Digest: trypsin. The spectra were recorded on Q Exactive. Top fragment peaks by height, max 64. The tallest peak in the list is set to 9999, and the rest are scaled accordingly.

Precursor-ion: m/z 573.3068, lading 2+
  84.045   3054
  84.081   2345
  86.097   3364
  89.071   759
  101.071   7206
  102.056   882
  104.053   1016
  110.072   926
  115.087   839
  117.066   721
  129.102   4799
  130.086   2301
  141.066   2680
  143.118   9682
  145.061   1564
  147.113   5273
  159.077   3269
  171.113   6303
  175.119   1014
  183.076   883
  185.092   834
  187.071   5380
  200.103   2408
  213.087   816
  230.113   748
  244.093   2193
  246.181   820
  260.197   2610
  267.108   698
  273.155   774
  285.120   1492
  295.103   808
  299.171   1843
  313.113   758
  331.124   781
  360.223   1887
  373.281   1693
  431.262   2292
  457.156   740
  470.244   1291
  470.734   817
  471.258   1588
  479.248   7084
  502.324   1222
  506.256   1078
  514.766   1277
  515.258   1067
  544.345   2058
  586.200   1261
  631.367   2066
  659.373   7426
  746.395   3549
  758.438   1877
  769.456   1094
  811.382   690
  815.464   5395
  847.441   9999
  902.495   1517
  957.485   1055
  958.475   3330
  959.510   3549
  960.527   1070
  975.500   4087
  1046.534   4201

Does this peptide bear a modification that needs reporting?
None to report.

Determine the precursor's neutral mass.
1144.599 Da, calculated as (m/z − 1.00728) × 2.

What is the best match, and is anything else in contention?
VAQTDEELLK
Confidence: 0.99

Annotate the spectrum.
| m/z | ion |
|---|---|
| 147.113 | y(1) +K |
| 260.197 | y(2) +L |
| 373.281 | y(3) +L |
| 502.324 | y(4) +E |
| 631.367 | y(5) +E |
| 746.395 | y(6) +D |
| 847.441 | y(7) +T |
| 975.500 | y(8) +Q |
| 1046.534 | y(9) +A |
| 171.113 | b(2) +VA |
| 299.171 | b(3) +Q |
| 129.102 | y(1)-H2O |
| 130.086 | y(1)-NH3 |
| 957.485 | y(8)-H2O |
| 958.475 | y(8)-NH3 |
| 479.248 | y(8)-H2O 2+ |
| 514.766 | y(9)-H2O 2+ |
| 515.258 | y(9)-NH3 2+ |
| 143.118 | a(2) |
| 200.103 | internal AQ |
| 230.113 | internal QT |
| 84.045 | Imm-E-H2O |
| 84.081 | Imm-K-NH3 |
| 86.097 | Imm-L/I |
| 101.071 | Imm-Q |
| 102.056 | Imm-E |
Probably co-isolated: ADGSGVDLANVK/2 at m/z 573.29, with b(2) 187.071, b(3) 244.093, y(2) 246.181, b(4) 331.124, y(3) 360.223, y(4) 431.262, y(5) 544.345, y(6) 659.373, y(7) 758.438, y(8) 815.464, y(9) 902.495, y(10) 959.510